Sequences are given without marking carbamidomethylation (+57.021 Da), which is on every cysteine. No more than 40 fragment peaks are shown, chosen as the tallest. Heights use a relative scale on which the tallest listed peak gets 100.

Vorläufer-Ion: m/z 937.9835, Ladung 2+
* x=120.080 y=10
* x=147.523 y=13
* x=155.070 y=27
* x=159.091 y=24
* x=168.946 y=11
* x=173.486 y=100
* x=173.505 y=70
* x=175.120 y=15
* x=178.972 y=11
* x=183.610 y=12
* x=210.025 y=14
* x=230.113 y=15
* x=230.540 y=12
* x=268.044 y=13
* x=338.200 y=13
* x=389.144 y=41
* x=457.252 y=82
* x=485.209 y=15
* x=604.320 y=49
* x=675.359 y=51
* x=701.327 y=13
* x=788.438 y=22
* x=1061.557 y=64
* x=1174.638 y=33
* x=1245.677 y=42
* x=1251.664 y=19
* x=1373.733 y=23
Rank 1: SDWIQAICLLAFPGQR
Match probability: 99%
Not ruled out: none found
Formula: C85H131N23O23S; Precursor error: +0.8 ppm; Bond coverage: 10 of 15; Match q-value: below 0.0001; Protein's organism: Mus musculus; Measured neutral mass: 1873.952 Da
Peak annotations: 175.120: y1, 457.252: y4, 604.320: y5, 675.359: y6, 788.438: y7, 1061.557: y9, 1174.638: y10, 1245.677: y11, 1373.733: y12, 389.144: b3, 701.327: b6, 120.080: imm. F, 159.091: imm. W

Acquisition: Organism(s): Mus musculus. The study asks why tumor-associated macrophages cross-present antigens poorly, linking this to hyperactive lysosomal cysteine protease activity, and tests a lysosome-targeted DNA nanodevice (E64-DNA) that inhibits these proteases in mouse tumor models. Proteomics compared whole-cell lysates of M1 and M2 bone marrow-derived macrophages and sorted M1-like and M2-like tumor-associated macrophages. The digest was prepared with trypsin. The instrument was Orbitrap Fusion Lumos, and the fragmentation method was HCD.